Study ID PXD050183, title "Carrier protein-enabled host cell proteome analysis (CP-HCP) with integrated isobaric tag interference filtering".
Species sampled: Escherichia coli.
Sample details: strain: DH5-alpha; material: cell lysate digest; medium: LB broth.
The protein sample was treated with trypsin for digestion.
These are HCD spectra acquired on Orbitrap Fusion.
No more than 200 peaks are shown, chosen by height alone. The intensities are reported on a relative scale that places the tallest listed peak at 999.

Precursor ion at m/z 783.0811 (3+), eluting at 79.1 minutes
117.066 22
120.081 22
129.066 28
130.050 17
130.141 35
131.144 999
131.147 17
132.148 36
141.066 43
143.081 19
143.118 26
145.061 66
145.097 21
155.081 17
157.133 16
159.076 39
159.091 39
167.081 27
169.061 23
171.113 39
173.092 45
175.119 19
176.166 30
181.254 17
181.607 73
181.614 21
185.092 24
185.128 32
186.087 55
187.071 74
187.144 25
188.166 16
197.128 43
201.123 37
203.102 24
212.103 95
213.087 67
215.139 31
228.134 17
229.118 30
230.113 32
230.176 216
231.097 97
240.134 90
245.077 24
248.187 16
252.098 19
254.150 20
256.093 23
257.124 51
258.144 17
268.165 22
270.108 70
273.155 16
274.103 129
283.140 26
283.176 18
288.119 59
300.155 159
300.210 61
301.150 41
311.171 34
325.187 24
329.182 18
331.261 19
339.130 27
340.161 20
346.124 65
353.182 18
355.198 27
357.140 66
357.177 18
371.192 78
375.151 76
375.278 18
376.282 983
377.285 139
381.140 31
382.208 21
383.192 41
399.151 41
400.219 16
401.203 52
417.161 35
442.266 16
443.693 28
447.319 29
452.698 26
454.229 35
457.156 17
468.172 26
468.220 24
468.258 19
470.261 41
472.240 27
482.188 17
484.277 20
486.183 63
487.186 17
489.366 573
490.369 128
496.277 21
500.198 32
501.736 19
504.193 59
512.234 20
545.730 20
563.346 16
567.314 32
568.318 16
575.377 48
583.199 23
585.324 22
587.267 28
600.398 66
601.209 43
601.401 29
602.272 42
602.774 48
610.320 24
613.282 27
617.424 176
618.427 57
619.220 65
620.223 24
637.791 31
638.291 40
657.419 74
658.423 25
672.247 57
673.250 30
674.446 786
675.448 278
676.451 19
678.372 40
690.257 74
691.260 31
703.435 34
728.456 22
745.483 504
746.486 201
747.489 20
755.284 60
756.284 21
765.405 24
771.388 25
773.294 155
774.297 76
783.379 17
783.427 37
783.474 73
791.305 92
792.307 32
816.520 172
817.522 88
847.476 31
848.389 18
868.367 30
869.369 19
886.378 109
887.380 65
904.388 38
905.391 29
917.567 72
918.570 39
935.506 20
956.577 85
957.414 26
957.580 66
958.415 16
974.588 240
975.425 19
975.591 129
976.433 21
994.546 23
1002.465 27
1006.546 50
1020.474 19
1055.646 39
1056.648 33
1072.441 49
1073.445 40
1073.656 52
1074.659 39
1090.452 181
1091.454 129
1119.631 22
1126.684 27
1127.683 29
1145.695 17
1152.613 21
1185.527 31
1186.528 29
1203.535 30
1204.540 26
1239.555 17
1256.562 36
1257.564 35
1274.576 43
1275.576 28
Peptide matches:
1. SGETEDATIADLAVGTAAGQIK(tmt), 99%
Molecular formula: C96[13C]4H168N25[15N]O38
Precursor mass error: +4.1 ppm
Explained intensity: 71%
Bond coverage: 19 of 21
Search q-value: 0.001
Residues the ladder does not order: S1-G2, I21-K22
Fragment ions: 117.07 is a(2); 129.07 is int AG; 130.14 is tag reporter; 131.14 is tag reporter; 131.15 is tag reporter; 132.15 is tag reporter iso1; 141.07 is int GT-H2O; 143.08 is int AA; 143.12 is int AV-CO; 145.06 is b(2); 145.10 is int AT-CO; 155.08 is int AT-H2O; 157.13 is int IA-CO; 159.08 is int GT; 169.06 is int GE-H2O; 171.11 is int AV; 173.09 is int AT; 185.13 is int IA; 186.09 is int GQ; 187.07 is int GE; 187.14 is int TI-CO; 197.13 is int TI-H2O; 201.12 is int DL-CO; 203.10 is int ET-CO; 212.10 is int GTA-H2O; 213.09 is int ET-H2O; 215.14 is int TI; 228.13 is int AVG; 229.12 is int DL; 230.11 is int GTA; 231.10 is int ET; 240.13 is int VGT-H2O; 245.08 is int ED; 256.09 is b(3)-H2O; 257.12 is int AGQ; 258.14 is int VGT; 270.11 is int GET-H2O; 274.10 is b(3); 288.12 is int GET; 300.16 is int IAD; 301.15 is int GTAA; 329.18 is int AVGT; 346.12 is int TED; 357.14 is b(4)-H2O; 371.19 is int ADLA; 375.15 is b(4); 401.20 is int DATI; 417.16 is int GETE; 486.18 is b(5)-H2O; 487.19 is b(5)-H2O iso1; 489.37 is y(2); 490.37 is y(2) iso1; 504.19 is b(5); 600.40 is y(3)-NH3; 601.21 is b(6)-H2O; 601.40 is y(3)-NH3 iso1; 617.42 is y(3); 618.43 is y(3) iso1; 619.22 is b(6); 620.22 is b(6) iso1; 657.42 is y(4)-NH3; 658.42 is y(4)-NH3 iso1; 672.25 is b(7)-H2O; 673.25 is b(7)-H2O iso1; 674.45 is y(4); 675.45 is y(4) iso1; 676.45 is y(4) iso2; 690.26 is b(7); 691.26 is b(7) iso1; 728.46 is y(5)-NH3; 745.48 is y(5); 746.49 is y(5) iso1; 747.49 is y(5) iso2; 773.29 is b(8)-H2O; 774.30 is b(8)-H2O iso1; 791.31 is b(8); 792.31 is b(8) iso1; 816.52 is y(6); 817.52 is y(6) iso1; 886.38 is b(9)-H2O; 887.38 is b(9)-H2O iso1; 904.39 is b(9); 905.39 is b(9) iso1; 917.57 is y(7); 918.57 is y(7) iso1; 956.58 is y(8)-H2O; 957.41 is b(10)-H2O; 957.58 is y(8)-H2O iso1; 958.42 is b(10)-H2O iso1; 974.59 is y(8); 975.43 is b(10); 975.59 is y(8) iso1; 976.43 is b(10) iso1; 1055.65 is y(9)-H2O; 1056.65 is y(9)-H2O iso1; 1072.44 is b(11)-H2O; 1073.45 is b(11)-H2O iso1; 1073.66 is y(9); 1074.66 is y(9) iso1; 1090.45 is b(11); 1091.45 is b(11) iso1; 1126.68 is y(10)-H2O; 1127.68 is y(10)-H2O iso1; 1185.53 is b(12)-H2O; 1186.53 is b(12)-H2O iso1; 1203.54 is b(12); 1204.54 is b(12) iso1; 1256.56 is b(13)-H2O; 1257.56 is b(13)-H2O iso1; 1274.58 is b(13); 1275.58 is b(13) iso1